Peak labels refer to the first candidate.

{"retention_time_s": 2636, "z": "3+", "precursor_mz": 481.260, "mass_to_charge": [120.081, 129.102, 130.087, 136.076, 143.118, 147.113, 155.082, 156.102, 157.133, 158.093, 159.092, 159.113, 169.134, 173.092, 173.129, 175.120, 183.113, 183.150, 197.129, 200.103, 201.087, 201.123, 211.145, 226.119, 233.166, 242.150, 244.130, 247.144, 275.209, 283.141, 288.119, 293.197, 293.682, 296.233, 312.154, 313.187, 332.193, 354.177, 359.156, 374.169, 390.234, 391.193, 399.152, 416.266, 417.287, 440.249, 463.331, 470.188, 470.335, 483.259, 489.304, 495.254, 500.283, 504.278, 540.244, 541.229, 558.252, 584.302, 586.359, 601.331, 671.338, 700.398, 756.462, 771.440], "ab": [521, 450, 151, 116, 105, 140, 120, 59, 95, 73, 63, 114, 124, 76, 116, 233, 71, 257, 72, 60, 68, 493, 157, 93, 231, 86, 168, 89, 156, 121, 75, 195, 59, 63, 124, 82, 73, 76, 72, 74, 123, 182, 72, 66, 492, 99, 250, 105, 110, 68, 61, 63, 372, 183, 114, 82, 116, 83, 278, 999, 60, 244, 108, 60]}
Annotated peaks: 158.093 (y1-NH3), 175.120 (y1), 200.103 (b2), 244.130 (y4-NH3(2+)), 283.141 (b3-H2O), 288.119 (int ATD), 359.156 (int ATDA), 374.169 (y3-NH3), 391.193 (y3), 399.152 (b4-NH3), 470.188 (b5-NH3), 504.278 (y4), 540.244 (b6-H2O), 541.229 (b6-NH3), 558.252 (b6), 584.302 (y5-NH3), 601.331 (y5), 671.338 (b7), 700.398 (y6), 771.440 (y7)
Peptide matches:
1. QATDAALAVPLSER, confident, 99%
Chemical formula: C61H104N18O22 | Intensity explained: 32% | Stretches of unproven order: Q1-A2, T3-A6, S12-E13

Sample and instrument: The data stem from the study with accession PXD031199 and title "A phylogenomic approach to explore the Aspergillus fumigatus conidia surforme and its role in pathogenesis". Recorded for this sample: material: conidial surface peptides (trypsin shaving); medium: potato dextrose agar. Digested with trypsin. MS/MS acquired on Q Exactive HF.